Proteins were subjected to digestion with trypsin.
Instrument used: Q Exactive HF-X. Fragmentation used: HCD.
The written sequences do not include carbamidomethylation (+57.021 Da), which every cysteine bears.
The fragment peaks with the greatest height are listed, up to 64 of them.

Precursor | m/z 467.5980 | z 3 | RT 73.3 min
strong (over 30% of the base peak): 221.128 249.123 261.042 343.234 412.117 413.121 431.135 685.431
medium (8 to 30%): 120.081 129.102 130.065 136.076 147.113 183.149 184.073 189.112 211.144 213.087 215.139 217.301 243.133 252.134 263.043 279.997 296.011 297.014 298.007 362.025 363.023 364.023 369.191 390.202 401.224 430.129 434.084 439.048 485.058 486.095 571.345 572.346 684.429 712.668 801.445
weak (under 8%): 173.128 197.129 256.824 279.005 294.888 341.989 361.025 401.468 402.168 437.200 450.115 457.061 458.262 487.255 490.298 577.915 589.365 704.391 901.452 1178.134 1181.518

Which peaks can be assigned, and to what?
147.113: y1+
490.298: y3+
589.365: y4+
704.391: y5+
801.445: y6+
401.224: y6++
243.133: b2+
390.202: b3+
487.255: b4+
129.102: y1-H2O+
215.139: a2+
120.081: Imm-F

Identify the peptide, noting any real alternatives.
IEFPLPDVK[GG]TK (98%)
Another precursor seems to contribute: TFLIDPVK [z=2] - b2+ 249.123, y3+ 343.234, y4+ 458.262, y5+ 571.345, y6+ 684.429